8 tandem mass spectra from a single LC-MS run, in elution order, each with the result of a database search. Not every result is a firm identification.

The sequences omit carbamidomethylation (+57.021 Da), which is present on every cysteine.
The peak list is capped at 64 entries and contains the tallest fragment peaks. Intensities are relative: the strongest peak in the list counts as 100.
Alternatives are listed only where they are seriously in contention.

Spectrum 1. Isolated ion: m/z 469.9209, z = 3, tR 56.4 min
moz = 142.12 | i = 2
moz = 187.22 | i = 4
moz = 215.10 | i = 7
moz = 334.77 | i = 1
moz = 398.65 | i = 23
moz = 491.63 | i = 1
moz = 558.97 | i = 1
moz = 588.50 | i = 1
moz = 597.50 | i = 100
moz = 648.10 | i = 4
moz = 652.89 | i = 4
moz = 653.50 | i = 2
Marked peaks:
597.50	y(11)++
398.65	y(11)+++
648.10	y(12)++
215.10	b(2)
187.22	a(2)
Potential peptides: {"ITPDALESHISPK": "fairly high, 90%"}
Elemental formula: C62H102N16O21; Precursor error: +0.2 ppm; Matched intensity: 91%; Bond coverage: 2 of 12; Stretches of unproven order: P3-K13

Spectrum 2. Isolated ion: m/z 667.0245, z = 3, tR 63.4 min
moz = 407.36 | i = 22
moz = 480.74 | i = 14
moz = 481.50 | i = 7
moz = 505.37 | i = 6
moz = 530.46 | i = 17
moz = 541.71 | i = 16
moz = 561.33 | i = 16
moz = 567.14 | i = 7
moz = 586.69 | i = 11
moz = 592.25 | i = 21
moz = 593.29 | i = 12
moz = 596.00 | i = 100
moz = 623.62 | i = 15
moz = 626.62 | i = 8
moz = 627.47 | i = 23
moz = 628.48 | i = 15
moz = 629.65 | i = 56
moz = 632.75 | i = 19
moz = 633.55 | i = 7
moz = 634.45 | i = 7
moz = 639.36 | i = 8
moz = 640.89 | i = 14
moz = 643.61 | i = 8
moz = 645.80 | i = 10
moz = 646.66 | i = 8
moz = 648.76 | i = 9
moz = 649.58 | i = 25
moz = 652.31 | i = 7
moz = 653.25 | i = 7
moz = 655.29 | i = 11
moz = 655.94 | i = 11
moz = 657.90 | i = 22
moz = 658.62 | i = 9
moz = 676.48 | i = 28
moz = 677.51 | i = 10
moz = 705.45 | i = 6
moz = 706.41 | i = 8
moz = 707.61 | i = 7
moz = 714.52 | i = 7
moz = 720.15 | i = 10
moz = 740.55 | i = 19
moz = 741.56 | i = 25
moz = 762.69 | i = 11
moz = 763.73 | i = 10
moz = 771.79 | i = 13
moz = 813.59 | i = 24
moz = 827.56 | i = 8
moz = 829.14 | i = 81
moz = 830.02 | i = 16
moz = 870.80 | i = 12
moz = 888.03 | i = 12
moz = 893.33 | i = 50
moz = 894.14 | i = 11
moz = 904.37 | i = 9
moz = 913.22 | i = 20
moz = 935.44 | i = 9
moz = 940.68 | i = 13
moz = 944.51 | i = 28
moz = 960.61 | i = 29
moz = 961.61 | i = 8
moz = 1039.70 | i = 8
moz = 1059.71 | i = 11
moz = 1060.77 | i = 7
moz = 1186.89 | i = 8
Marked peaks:
561.33	y(5)
676.48	y(6)
813.59	y(7)
407.36	y(7)++
960.61	y(8)
1059.71	y(9)
530.46	y(9)++
643.61	y(11)++
771.79	y(13)++
829.14	y(14)++
893.33	y(15)++
596.00	y(15)+++
629.65	y(16)+++
714.52	b(6)
827.56	b(7)
940.68	b(8)
1039.70	b(9)
1186.89	b(10)
720.15	b(12)++
913.22	b(16)++
634.45	y(11)-H2O++
480.74	y(8)++ or b(12)+++
677.51	y(6) 13C
961.61	y(8) 13C
1060.77	y(9) 13C
Potential peptides: {"LTKDQQLIVFHDATVDR": "high, 99%"}
Elemental formula: C88H143N25O28; Precursor error: -0.9 ppm; Matched intensity: 54%; Bond coverage: 12 of 16; Stretches of unproven order: A13-D16

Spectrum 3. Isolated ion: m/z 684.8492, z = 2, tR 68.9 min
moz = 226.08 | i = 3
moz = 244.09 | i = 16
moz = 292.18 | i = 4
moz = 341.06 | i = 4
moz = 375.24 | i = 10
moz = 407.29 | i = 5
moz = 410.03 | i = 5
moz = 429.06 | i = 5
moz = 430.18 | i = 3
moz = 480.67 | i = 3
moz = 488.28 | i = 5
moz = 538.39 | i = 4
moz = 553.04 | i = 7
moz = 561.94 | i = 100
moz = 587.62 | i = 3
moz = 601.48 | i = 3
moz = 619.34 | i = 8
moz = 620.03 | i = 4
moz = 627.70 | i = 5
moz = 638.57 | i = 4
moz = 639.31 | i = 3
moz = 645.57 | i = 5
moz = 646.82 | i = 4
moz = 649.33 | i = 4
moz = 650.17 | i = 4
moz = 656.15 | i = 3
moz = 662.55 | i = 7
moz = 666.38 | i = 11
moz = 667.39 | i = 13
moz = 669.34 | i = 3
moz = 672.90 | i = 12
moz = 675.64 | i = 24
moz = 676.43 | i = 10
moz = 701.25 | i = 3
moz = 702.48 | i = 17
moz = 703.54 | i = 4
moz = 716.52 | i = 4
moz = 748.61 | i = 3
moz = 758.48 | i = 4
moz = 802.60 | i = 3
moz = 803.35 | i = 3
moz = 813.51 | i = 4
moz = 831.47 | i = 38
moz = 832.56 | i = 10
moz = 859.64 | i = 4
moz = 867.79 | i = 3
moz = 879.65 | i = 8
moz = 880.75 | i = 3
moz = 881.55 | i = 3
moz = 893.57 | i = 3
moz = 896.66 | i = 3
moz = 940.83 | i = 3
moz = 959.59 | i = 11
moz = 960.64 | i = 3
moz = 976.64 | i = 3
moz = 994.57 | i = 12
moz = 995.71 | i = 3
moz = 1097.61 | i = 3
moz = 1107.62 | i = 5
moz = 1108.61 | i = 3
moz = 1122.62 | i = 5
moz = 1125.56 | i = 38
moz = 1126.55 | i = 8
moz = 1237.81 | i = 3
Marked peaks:
244.09	y(2)
375.24	y(3)
488.28	y(4)
601.48	y(5)
702.48	y(6)
831.47	y(7)
959.59	y(8)
1122.62	y(9)
561.94	y(9)++
1237.81	y(10)
619.34	y(10)++
410.03	b(3)
538.39	b(4)
667.39	b(5)
994.57	b(8)
1125.56	b(9)
226.08	y(2)-H2O
813.51	y(7)-H2O
649.33	b(5)-H2O
1107.62	b(9)-H2O
639.31	a(5)
675.64	parent-H2O++
703.54	y(6) 13C
832.56	y(7) 13C
960.64	y(8) 13C
995.71	b(8) 13C
1126.55	b(9) 13C
Potential peptides: {"MDYKETLLMPK": "high, 99%"}
Elemental formula: C61H101N13O18S2; Precursor error: +0.7 ppm; Matched intensity: 69%; Bond coverage: 9 of 10; Stretches of unproven order: P10-K11

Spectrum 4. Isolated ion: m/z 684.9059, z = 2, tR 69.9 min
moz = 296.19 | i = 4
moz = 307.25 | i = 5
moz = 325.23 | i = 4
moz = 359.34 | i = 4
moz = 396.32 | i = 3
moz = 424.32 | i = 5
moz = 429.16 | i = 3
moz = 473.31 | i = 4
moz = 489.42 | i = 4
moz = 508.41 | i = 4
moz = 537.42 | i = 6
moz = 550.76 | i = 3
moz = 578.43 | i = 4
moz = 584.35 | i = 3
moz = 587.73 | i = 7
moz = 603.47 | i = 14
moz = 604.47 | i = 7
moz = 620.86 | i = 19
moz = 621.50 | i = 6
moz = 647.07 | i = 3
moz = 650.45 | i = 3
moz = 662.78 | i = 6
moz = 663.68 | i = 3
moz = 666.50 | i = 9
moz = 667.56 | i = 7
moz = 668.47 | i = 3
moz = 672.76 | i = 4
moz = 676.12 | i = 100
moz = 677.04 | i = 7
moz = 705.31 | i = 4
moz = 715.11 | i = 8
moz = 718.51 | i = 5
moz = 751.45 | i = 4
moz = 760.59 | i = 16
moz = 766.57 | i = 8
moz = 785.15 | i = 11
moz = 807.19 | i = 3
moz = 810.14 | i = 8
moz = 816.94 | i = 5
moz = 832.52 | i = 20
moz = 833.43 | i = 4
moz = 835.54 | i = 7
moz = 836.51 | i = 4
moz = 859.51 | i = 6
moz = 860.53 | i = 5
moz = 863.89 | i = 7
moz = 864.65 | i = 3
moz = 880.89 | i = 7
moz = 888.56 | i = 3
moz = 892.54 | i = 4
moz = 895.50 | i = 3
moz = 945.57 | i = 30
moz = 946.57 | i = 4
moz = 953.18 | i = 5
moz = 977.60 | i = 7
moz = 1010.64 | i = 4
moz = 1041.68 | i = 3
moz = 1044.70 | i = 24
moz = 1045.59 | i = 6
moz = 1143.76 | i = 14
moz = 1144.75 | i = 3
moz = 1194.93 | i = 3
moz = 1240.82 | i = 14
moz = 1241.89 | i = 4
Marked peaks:
359.34	y(3)
603.47	y(5)
718.51	y(6)
832.52	y(7)
945.57	y(8)
473.31	y(8)++
1044.70	y(9)
1143.76	y(10)
1240.82	y(11)
620.86	y(11)++
325.23	b(3)
424.32	b(4)
537.42	b(5)
766.57	b(7)
1010.64	b(9)
1194.93	b(11)
307.25	b(3)-H2O
396.32	a(4)
676.12	parent-H2O++
833.43	y(7) 13C
946.57	y(8) 13C
1045.59	y(9) 13C
1144.75	y(10) 13C
1241.89	y(11) 13C
Potential peptides: {"KPVVINDMIAIR": "high, 99%"}
Elemental formula: C61H109N17O16S; Precursor error: +1.0 ppm; Matched intensity: 59%; Bond coverage: 9 of 11; Stretches of unproven order: M8-I9, A10-I11

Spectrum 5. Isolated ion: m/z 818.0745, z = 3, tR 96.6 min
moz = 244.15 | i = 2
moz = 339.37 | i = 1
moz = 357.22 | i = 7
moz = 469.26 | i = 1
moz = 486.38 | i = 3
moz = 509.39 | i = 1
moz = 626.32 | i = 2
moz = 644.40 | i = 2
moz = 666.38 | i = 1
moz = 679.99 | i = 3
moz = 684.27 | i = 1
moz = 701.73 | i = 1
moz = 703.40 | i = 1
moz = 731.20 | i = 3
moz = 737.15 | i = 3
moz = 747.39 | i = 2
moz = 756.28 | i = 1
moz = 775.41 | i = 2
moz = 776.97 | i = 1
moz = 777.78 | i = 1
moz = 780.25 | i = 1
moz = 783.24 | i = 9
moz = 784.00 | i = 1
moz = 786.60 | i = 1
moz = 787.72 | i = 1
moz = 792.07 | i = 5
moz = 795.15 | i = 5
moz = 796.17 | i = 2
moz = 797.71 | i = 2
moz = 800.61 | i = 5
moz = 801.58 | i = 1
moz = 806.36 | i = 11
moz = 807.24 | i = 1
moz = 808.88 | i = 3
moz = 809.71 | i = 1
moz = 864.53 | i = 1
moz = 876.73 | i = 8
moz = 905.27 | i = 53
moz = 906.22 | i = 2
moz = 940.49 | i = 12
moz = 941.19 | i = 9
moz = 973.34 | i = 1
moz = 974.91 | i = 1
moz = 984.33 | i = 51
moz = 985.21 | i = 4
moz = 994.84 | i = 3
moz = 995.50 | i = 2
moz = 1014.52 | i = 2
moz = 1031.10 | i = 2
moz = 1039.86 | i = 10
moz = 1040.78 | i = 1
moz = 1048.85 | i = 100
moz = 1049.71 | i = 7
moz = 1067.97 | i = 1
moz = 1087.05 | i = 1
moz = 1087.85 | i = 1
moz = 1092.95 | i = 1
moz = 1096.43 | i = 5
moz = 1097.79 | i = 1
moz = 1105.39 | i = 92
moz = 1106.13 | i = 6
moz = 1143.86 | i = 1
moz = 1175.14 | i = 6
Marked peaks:
795.15	y(14)++
905.27	y(16)++
940.49	y(17)++
984.33	y(18)++
1048.85	y(19)++
1105.39	y(20)++
737.15	y(20)+++
357.22	b(3)
486.38	b(4)
626.32	b(6)-H2O
1039.86	y(19)-H2O++ or y(19)-NH3++
Potential peptides: {"NEIESAGYEQLTTAEDVDKVLK": "fairly high, 90%"}
Elemental formula: C105H170N26O41; Precursor error: -0.0 ppm; Matched intensity: 71%; Bond coverage: 6 of 21; Stretches of unproven order: N1-E2, G7-Y8, E9-K22

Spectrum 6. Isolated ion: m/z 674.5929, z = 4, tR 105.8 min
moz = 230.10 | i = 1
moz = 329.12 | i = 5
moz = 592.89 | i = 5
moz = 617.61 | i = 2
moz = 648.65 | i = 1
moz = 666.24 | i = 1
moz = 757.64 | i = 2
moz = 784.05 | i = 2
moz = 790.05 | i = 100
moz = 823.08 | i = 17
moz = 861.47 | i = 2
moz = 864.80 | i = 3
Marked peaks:
790.05	y(21)+++
823.08	y(22)+++
861.47	y(23)+++
230.10	b(2)
329.12	b(3)
Potential peptides: {"NDVPTFAICHGPQILIDTDDLKGR": "low, 60%", "other": "low, 40%"}

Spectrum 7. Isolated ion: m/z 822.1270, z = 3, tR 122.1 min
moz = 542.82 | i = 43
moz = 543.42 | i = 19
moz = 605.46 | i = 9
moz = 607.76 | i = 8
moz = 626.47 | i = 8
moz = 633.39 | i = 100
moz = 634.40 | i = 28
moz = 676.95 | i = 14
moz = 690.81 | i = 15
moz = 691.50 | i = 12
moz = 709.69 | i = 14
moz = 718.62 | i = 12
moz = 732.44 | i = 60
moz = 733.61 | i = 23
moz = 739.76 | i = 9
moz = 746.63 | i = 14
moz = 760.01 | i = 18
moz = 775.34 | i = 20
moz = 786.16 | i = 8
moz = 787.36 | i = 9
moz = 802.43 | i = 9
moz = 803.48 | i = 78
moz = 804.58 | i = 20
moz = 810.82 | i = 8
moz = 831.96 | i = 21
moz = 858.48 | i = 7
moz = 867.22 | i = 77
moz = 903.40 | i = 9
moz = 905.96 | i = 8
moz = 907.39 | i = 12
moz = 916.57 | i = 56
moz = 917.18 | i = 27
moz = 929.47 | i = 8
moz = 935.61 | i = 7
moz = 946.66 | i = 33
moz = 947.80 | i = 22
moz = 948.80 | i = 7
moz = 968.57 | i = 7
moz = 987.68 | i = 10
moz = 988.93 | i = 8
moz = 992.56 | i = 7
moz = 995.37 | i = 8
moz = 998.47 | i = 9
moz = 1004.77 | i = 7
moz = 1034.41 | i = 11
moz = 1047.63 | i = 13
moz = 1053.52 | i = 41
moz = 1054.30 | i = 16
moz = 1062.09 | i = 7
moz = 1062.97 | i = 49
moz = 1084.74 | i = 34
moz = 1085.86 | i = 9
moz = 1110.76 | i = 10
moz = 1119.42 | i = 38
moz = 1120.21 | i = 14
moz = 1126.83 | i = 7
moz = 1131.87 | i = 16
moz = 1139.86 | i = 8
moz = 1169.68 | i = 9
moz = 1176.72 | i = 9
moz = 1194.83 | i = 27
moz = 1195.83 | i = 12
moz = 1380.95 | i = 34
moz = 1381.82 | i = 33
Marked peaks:
633.39	y(6)
732.44	y(7)
803.48	y(8)
916.57	y(9)
987.68	y(10)
1084.74	y(11)
542.82	y(11)++
709.69	y(14)++
760.01	y(15)++
1062.97	y(21)++
1119.42	y(22)++
946.66	b(9)
1047.63	b(10)
1194.83	b(11)
626.47	b(12)++
1380.95	b(13)
690.81	b(13)++
739.76	b(14)++
867.22	b(17)++
1110.76	y(22)-H2O++
634.40	y(6) 13C
733.61	y(7) 13C
804.58	y(8) 13C
947.80	b(9) 13C
1085.86	y(11) 13C
1195.83	b(11) 13C
1381.82	b(13) 13C
Potential peptides: {"IILIGEHAVTFGEPAIAVPFNAGK": "high, 99%"}
Elemental formula: C116H182N28O31; Precursor error: +2.7 ppm; Matched intensity: 67%; Bond coverage: 12 of 23; Stretches of unproven order: I4-V9, P19-K24

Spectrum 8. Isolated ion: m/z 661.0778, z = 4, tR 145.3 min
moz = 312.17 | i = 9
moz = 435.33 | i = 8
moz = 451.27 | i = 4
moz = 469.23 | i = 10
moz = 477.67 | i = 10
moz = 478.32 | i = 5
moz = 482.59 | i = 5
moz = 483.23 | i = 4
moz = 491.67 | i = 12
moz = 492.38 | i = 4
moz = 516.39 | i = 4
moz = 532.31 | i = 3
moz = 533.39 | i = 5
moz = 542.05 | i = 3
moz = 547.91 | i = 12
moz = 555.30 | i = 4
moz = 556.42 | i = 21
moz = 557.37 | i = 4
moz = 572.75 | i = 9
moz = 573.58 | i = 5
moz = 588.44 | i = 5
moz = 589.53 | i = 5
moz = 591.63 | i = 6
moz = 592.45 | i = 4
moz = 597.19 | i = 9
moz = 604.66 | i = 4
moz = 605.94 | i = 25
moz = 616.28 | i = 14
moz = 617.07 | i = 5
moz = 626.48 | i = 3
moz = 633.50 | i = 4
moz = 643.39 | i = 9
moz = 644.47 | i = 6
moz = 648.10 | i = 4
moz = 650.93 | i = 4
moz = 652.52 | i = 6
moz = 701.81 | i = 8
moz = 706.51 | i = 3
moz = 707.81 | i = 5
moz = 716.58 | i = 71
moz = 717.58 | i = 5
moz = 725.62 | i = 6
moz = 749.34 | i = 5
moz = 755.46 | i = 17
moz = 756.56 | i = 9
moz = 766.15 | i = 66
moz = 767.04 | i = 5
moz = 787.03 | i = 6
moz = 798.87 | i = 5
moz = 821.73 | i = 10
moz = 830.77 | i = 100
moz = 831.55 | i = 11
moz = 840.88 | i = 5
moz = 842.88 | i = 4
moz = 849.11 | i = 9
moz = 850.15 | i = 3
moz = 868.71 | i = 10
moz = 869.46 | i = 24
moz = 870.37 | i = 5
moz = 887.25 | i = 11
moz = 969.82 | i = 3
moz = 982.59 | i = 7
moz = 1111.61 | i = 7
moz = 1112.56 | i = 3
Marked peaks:
312.17	y(2)
555.30	y(4)
755.46	y(6)
868.71	y(7)
716.58	y(12)++
766.15	y(13)++
830.77	y(14)++
887.25	y(15)++
626.48	b(5)
869.46	b(7)
982.59	b(8)
1111.61	b(9)
556.42	b(9)++
605.94	b(10)++
491.67	y(8)++ or b(8)++
756.56	y(6) 13C
870.37	b(7) 13C
1112.56	b(9) 13C
Potential peptides: {"FDHPENELEVLSSYLISLDQHR": "fairly high, 90%", "FDHPENELEVLSTYLVSLDQHR": "very low, 10%"}
More than one sequence is compatible with the scan.
Elemental formula: C117H177N31O39; Precursor error: +0.0 ppm; Matched intensity: 60%; Bond coverage: 9 of 21; Stretches of unproven order: F1-E5, N6-E7, L11-L15, S17-L18, D19-Q20, H21-R22

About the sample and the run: The sample under study is from Staphylococcus aureus subsp. aureus str. Newman. Experimental condition: strain: Newman; material: cells; medium: chemically defined medium without methionine; treatment: methionine addition after methionine deprivation; dose: 10 mM methionine; time: 240 min after methionine addition; method: Orbitrap Elite, label-free. Proteolysis: trypsin. The data were collected using CID fragmentation. Fragment masses are of low resolution, good to about 0.5 m/z.